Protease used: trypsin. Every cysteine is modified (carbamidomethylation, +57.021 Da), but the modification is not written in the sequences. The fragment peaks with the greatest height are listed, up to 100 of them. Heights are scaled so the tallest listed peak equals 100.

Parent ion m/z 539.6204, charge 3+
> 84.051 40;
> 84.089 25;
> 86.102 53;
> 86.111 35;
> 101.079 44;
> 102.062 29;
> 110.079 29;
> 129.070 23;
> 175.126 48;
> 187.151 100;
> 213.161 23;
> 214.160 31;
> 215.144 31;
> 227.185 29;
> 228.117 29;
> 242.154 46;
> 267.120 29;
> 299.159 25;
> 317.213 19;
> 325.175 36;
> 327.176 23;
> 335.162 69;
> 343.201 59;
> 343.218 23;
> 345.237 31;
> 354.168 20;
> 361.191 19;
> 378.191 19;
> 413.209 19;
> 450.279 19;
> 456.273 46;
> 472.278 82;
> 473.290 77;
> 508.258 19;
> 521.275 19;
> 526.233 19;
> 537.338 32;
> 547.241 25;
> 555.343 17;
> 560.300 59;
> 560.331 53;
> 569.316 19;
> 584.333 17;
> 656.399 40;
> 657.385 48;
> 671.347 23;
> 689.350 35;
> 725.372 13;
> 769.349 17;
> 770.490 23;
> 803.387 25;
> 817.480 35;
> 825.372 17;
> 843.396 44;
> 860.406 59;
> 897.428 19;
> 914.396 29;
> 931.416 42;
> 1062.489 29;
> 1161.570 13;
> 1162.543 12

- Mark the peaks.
  175.13 y1; 187.15 a2; 215.14 b2; 325.18 b3-H2O; 343.20 b3; 345.24 y3; 456.27 b4; 473.29 y4; 537.34 b5-H2O; 555.34 b5; 560.30 y5; 671.35 y6-H2O; 689.35 y6; 803.39 y7; 843.40 y8-NH3; 860.41 y8; 914.40 y9-NH3; 931.42 y9; 1062.49 y10; 1161.57 y11

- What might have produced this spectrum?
  TIQLVMAGNESQGLR
Confidence: 99%

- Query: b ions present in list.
  b2, b3, b4 and b5.

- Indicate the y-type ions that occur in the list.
  y1, y3, y4, y5, y6, y7, y8, y9, y10 and y11.

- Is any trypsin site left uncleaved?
  Missed cleavages: none.